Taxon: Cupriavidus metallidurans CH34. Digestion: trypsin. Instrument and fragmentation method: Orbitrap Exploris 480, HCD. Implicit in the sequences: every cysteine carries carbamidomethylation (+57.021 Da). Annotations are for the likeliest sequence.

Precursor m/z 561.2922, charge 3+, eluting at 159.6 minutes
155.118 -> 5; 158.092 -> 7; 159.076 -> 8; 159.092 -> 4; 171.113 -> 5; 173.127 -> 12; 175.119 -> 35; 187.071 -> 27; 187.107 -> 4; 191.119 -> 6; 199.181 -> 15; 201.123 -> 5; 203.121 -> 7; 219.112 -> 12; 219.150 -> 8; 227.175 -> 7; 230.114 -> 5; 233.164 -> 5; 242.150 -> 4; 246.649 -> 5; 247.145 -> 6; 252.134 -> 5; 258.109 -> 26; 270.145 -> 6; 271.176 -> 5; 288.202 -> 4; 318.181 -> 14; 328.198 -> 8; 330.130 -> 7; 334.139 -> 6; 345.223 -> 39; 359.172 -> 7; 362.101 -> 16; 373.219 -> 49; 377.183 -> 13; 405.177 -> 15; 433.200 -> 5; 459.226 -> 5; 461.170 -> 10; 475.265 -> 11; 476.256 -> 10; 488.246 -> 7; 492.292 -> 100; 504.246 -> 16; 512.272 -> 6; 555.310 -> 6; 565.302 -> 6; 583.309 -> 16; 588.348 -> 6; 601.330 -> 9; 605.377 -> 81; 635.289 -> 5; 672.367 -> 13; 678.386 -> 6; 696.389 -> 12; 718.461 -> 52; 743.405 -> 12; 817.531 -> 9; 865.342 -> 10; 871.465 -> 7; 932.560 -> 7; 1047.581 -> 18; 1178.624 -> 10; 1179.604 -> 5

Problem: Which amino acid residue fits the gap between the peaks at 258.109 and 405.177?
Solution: For a gap of 147.068, the match is phenylalanine (F), with residue mass 147.068.

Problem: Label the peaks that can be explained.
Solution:
y(1) +R: 175.119
y(2) +L: 288.202
y(3) +G: 345.223
y(4) +F: 492.292
y(4)^2+: 246.649
y(5) +L: 605.377
y(6) +L: 718.461
y(7) +V: 817.531
y(8) +D: 932.560
y(9) +D: 1047.581
y(10) +M: 1178.624
b(2) +AD: 187.071
b(3) +A: 258.109
b(4) +F: 405.177
b(5) +V: 504.246
b(6) +M: 635.289
b(8) +DD: 865.342
y(1)-NH3: 158.092
y(2)-NH3: 271.176
y(3)-NH3: 328.198
y(4)-NH3: 475.265
y(5)-NH3: 588.348
a(2): 159.076
a(3): 230.114
a(4): 377.183
int GL: 171.113
int AF-CO: 191.119
int LL-CO: 199.181
int AF: 219.112
int FV-CO: 219.150
int LL: 227.175
int FV: 247.145
int AFV: 318.181
int DDV: 330.130
int DAF: 334.139
int MDD: 362.101
int VMDD: 461.170

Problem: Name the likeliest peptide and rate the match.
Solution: {"ADAFVMDDVLLFGLR": "very strong, 99%"}

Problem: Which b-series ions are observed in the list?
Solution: b2, b3, b4, b5, b6 and b8.

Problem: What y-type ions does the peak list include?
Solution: y1, y2, y3, y4, y5, y6, y7, y8, y9 and y10.

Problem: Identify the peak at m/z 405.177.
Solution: m/z 405.177 is due to b(4), that is, the first 4 residues (ADAF), charge 1+.

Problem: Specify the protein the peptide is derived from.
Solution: ABC-type transporter, periplasmic component, probable glutamate and aspartate transporter (Rmet_2540, Q1LKA9), residues 207 to 221.